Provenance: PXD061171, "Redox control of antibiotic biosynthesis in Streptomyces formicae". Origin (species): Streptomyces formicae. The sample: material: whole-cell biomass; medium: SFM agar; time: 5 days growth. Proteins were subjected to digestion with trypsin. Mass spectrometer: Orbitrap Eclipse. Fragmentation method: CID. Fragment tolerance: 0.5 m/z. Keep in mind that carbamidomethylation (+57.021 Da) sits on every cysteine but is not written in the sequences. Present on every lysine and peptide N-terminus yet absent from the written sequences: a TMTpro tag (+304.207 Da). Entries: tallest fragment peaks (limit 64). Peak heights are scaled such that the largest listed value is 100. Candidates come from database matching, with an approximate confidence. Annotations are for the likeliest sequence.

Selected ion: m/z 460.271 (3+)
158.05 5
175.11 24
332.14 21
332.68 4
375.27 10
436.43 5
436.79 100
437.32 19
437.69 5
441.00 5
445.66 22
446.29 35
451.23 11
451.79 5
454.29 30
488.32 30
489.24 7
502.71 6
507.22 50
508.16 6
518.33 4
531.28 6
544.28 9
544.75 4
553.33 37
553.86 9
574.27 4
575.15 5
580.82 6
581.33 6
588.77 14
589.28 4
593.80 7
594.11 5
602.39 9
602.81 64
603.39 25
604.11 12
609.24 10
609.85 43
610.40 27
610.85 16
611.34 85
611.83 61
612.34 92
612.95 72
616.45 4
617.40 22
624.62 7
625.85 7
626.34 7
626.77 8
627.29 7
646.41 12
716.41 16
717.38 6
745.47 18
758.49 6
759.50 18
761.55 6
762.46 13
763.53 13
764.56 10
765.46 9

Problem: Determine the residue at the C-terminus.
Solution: Arginine (R)

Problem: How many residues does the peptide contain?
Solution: Number of residues: 9.

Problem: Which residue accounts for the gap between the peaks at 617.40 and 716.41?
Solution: Here the gap is 99.01, a match for valine (V) with its residue mass of 99.07.

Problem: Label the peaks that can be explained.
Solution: 175.11 y1 | 375.27 y3 | 488.32 y4 | 617.40 y5 | 716.41 y6 | 436.79 y7²⁺ | 507.22 b2 | 332.14 b3²⁺ | 762.46 b4 | 446.29 b5²⁺ | 502.71 b6²⁺ | 553.33 b7²⁺ | 602.81 b8²⁺ | 158.05 y1-NH3 | 646.41 b3-NH3 | 544.28 b7-H2O²⁺ | 454.29 parent-H2O³⁺ | 508.16 b2 M+1 | 717.38 y6 M+1

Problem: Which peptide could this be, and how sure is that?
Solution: SDRVEITVR
Certainty: 99%
Also possible: none